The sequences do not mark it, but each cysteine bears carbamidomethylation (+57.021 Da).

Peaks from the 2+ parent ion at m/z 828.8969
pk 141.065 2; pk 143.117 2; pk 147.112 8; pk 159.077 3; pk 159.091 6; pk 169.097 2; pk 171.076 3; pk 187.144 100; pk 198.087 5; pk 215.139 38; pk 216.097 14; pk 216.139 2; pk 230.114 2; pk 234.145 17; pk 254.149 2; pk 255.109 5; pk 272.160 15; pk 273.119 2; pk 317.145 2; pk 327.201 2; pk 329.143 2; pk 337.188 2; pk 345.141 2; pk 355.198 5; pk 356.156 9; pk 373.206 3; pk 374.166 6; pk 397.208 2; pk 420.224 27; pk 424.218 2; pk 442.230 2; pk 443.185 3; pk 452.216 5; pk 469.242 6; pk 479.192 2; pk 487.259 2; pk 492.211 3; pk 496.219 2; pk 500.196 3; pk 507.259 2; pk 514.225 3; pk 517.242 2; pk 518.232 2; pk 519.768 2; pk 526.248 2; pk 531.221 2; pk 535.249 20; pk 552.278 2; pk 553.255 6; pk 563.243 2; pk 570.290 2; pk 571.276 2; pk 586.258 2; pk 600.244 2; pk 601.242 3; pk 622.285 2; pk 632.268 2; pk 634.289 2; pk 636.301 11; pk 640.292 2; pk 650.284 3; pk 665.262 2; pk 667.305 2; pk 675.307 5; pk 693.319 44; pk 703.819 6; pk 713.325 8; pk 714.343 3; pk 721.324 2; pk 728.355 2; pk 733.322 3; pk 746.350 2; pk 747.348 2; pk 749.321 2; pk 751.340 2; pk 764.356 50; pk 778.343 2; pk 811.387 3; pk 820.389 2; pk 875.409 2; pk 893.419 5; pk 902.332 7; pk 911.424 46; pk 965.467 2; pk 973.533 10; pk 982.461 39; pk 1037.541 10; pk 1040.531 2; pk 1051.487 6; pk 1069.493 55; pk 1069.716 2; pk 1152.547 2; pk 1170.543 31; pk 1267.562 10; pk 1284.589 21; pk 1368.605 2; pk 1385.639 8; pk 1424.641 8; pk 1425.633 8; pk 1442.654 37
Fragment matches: y_1+ at 147.112 | y_2+ at 234.145 | y_3+ at 420.224 | y_4+ at 535.249 | y_5+ at 636.301 | y_6+ at 693.319 | y_7+ at 764.356 | y_8+ at 911.424 | y_9+ at 982.461 | y_10+ at 1069.493 | y_11+ at 1170.543 | y_12+ at 1284.589 | y_13+ at 1385.639 | y_14+ at 1442.654 | b_2+ at 215.139 | b_3+ at 272.160 | b_4+ at 373.206 | y_4-H2O+ at 517.242 | y_6-H2O+ at 675.307 | y_7-H2O+ at 746.350 | y_10-H2O+ at 1051.487 | y_10-H2O++ at 526.248 | y_12-NH3+ at 1267.562 | y_13-NH3+ at 1368.605 | y_14-H2O+ at 1424.641 | y_14-NH3+ at 1425.633 | b_3-H2O+ at 254.149 | b_4-H2O+ at 355.198 | b_5-H2O+ at 469.242 | b_6-H2O+ at 570.290 | b_6-NH3+ at 571.276 | b_8-H2O+ at 728.355 | a_2+ at 187.144 | p-NH3++ at 820.389 | int. GT-H2O at 141.065 | int. GT at 159.077 | int. TN-H2O at 198.087 | int. TN at 216.097 | int. AGT at 230.114 | int. GTN-H2O at 255.109 | int. GTN at 273.119 | int. TNT at 317.145 | int. AGTD at 345.141 | int. GTNT at 374.166 | W immonium at 159.091
Possible sequences:
- TLGTNTSAFAGTDWSK: very high
PTMs: none | Chemical formula: C72H109N19O26 | Calculated mass: 1655.7791 Da | Share of listed intensity explained: 81% | Bond coverage: 14 of 15 | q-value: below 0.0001 | Protein: Uncharacterized protein (B9G79_05660, A0A1Z3N6I4) | Organism: Bdellovibrio bacteriovorus | Precursor neutral mass: 1655.779 Da

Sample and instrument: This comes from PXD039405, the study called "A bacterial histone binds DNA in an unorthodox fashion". Conditions of this sample: organism: Bdellovibrio bacteriovorus; material: cells; extract: whole cell extract; method: Q Exactive, HCD, 120 min gradient. For digestion, trypsin was used. These are HCD spectra.